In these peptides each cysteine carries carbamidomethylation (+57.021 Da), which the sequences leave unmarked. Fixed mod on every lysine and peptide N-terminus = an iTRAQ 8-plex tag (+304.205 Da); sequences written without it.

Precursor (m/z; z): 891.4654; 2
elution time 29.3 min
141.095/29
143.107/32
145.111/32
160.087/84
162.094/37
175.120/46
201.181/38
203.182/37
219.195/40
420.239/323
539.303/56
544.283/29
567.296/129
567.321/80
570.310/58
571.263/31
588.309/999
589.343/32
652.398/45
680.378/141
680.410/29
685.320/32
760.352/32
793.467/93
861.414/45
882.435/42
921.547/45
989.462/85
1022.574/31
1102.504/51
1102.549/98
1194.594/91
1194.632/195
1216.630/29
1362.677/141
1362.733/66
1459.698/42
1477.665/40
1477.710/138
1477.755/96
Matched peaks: 175.120 is y1 +R, 588.309 is y6, 760.352 is y8 +GD, 861.414 is y9 +T, 989.462 is y10 +Q, 1102.549 is y11 +I, 1362.677 is y13 +FI, 420.239 is b1 +D, 793.467 is b4 +FII, 921.547 is b5 +Q, 1022.574 is b6 +T, 1194.632 is b8 +GD, 570.310 is y6-H2O, 685.320 is y7-H2O, 539.303 is a2, 652.398 is a3
Match: DFIIQTGDPTGTGR 99%
Mass error: -5.6 ppm | Share of listed intensity explained: 63% | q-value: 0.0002 | Source protein: Peptidyl-prolyl cis-trans isomerase-like 4 (Ppil4, Q9CXG3) | Position in protein: 48-61 | Measured neutral mass: 1780.916 Da

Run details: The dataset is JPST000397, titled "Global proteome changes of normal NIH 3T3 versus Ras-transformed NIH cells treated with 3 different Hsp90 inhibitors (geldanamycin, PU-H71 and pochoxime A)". Species: Mus musculus. Conditions of this sample: material: cultured fibroblast cells; time: 24 h treatment; medium: DMEM with 10% fetal bovine serum; mixed in run: normal NIH-3T3 and Ras-transformed NIH-3T3 cells treated with vehicle (DMSO), geldanamycin, PU-H71 or pochoxime A. Enzyme used for proteolysis: trypsin. Spectra were acquired on TripleTOF 5600.